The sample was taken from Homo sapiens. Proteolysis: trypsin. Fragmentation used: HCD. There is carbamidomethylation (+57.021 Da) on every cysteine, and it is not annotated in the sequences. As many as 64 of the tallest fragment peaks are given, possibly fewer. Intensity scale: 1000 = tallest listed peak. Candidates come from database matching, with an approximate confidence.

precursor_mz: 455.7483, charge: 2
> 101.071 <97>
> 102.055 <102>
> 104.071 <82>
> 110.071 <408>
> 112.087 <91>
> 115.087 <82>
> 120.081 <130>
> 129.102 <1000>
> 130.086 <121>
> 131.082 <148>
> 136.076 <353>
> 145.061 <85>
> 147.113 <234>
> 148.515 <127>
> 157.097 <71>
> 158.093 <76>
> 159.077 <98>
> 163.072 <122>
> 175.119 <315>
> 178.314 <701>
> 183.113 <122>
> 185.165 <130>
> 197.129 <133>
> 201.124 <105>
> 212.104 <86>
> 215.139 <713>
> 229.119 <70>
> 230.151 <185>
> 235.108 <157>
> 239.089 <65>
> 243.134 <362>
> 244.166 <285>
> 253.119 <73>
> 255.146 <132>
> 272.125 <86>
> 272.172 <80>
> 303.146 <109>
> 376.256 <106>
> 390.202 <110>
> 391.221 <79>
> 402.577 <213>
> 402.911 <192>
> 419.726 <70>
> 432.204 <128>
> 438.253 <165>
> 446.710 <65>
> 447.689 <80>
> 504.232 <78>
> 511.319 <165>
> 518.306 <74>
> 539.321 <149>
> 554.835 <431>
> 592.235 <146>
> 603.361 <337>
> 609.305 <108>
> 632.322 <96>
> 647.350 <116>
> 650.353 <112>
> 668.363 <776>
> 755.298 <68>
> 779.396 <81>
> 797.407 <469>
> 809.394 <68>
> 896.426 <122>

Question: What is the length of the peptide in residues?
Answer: A total of 7 residues.

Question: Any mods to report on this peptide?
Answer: Modifications to report: none.

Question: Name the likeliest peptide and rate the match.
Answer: LEEYTKK, probability 0.99

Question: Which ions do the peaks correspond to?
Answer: y1 at 147.113, y3 at 376.256, y4 at 539.321, y5 at 668.363, y6 at 797.407, b2 at 243.134, y1-H2O at 129.102, y1-NH3 at 130.086, y5-H2O at 650.353, y6-H2O at 779.396, y6-H2O^2 at 390.202, a2 at 215.139, immonium E at 102.055, immonium Y at 136.076

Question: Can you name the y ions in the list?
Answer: y1, y3, y4, y5 and y6.